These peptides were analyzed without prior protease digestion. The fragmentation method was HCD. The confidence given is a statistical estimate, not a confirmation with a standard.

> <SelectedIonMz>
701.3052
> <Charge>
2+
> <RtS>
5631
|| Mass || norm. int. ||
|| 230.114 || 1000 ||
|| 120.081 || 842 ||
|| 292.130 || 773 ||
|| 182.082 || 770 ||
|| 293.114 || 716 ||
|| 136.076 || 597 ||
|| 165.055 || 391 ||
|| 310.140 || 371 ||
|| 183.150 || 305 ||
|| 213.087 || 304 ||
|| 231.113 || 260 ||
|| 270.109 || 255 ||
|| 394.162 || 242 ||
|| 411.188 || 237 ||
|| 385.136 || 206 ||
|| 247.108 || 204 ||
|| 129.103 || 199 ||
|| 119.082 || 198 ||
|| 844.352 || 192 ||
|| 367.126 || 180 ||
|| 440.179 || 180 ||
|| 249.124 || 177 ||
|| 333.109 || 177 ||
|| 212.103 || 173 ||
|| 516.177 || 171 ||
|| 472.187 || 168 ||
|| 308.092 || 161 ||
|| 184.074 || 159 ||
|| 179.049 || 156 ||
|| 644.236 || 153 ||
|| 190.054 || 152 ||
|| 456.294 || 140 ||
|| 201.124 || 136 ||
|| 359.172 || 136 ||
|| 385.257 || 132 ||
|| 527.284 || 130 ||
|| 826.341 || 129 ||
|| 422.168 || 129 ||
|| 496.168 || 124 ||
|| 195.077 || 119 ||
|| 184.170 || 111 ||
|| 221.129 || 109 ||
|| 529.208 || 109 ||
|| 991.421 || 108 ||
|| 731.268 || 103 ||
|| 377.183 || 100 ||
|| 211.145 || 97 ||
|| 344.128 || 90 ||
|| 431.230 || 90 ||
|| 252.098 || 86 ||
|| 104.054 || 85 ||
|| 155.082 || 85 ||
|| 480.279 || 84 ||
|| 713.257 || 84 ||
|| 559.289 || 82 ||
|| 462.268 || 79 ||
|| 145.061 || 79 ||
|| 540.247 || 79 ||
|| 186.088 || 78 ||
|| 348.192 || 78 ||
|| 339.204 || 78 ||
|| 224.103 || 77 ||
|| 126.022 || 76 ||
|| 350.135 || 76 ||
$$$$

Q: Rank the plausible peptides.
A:
1. DGPDMQSLFTQY (98%)

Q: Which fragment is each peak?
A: TQ internal at 230.11 | Imm-F at 120.08 | y(2)-H2O at 292.13 | y(1) at 182.08 | y(2)-NH3 at 293.11 | Imm-Y at 136.08 | y(2) at 310.14 | PD internal at 213.09 | FT-H2O internal at 231.11 | b(3) at 270.11 | y(3)-NH3 at 394.16 | y(3) at 411.19 | b(4) at 385.14 | b(8) at 844.35 | b(4)-H2O at 367.13 | FT internal at 249.12 | TQ-H2O internal at 212.10 | b(5) at 516.18 | PDMQ internal at 472.19 | b(6) at 644.24 | SL internal at 201.12 | FTQ-H2O internal at 359.17 | b(8)-H2O at 826.34 | FT-CO internal at 221.13 | b(9) at 991.42 | b(7) at 731.27 | FTQ internal at 377.18 | PDM internal at 344.13 | b(3)-H2O at 252.10 | Imm-M at 104.05 | GP internal at 155.08 | b(7)-H2O at 713.26 | a(2) at 145.06 | y(4)-H2O at 540.25 | SLF internal at 348.19

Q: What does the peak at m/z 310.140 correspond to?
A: m/z 310.140 corresponds to y(2), i.e. the last 2 residues (QY), charge 1+.

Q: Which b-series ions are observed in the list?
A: b3, b4, b5, b6, b7, b8 and b9.

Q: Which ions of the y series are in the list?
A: y1, y2 and y3.